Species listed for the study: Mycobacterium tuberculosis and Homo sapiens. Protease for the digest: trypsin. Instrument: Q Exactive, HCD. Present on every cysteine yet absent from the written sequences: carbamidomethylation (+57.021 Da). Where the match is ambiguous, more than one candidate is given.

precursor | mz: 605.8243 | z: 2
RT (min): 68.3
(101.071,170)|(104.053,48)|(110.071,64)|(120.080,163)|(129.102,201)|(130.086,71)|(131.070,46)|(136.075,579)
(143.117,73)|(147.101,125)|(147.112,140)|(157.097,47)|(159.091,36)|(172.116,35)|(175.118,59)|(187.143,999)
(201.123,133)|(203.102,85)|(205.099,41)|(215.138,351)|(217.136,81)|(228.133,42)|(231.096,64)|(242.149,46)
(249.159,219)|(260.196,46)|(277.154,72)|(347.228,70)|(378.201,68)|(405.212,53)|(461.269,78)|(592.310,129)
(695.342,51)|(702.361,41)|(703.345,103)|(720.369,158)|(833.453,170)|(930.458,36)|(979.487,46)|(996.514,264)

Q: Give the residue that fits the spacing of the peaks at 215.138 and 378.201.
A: The match is tyrosine (Y): gap 163.063, residue mass 163.063.

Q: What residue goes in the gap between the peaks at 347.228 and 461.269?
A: Measured gap 114.041 versus residue mass 114.043: a match to asparagine (N).

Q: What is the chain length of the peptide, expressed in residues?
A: A total of 10 residues.

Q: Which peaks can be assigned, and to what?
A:
101.07	Q immonium
104.05	M immonium
129.10	y1-H2O
130.09	y1-NH3
136.08	Y immonium
147.11	y1
187.14	a2
201.12	internal SL
215.14	b2
242.15	internal LQ
249.16	internal LY-CO
260.20	y2
277.15	internal LY
347.23	y3
378.20	b3
405.21	internal YLQ
461.27	y4
592.31	y5
702.36	y6-H2O
703.35	y6-NH3
720.37	y6
833.45	y7
979.49	y8-NH3
996.51	y8

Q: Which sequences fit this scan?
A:
- TLYLQMNSLK - firm, 99%

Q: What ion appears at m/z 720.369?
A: The identity of the m/z 720.369 peak is y6: the last 6 residues (QMNSLK), charge 1+.

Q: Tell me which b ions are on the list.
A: b2 and b3.